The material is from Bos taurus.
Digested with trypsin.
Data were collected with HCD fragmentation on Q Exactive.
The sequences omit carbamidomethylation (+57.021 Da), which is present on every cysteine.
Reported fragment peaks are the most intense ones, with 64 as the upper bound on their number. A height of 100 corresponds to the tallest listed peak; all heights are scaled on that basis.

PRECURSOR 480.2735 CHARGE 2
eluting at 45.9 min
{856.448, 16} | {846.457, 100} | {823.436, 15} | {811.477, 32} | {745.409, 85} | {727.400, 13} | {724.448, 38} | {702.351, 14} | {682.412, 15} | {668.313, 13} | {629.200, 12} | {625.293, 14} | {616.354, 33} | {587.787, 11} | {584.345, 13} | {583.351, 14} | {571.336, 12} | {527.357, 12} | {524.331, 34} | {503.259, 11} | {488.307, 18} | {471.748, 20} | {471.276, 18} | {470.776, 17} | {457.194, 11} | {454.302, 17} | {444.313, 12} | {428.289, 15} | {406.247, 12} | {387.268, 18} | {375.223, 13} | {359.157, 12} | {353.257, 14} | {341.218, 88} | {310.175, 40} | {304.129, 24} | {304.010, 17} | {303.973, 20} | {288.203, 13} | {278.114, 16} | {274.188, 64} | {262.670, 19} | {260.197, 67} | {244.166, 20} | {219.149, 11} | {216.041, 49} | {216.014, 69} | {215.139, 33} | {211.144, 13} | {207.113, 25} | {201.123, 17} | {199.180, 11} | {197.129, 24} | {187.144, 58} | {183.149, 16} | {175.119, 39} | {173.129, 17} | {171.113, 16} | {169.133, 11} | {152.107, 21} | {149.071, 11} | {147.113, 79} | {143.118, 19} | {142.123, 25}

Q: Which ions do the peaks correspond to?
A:
y1 +K	147.113
y2 +L	260.197
y3 +D	375.223
y4 +L	488.307
y6 +EQ	745.409
y7 +T	846.457
b2 +LT	215.139
y6-H2O	727.400
b2-H2O	197.129
a2	187.144
internal-TEQ	359.157

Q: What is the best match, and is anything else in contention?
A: LTEQLDLK
Certainty: 0.99

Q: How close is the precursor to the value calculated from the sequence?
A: m/z (calc) = 480.2740; error = -1.1 ppm.

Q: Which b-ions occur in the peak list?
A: b2.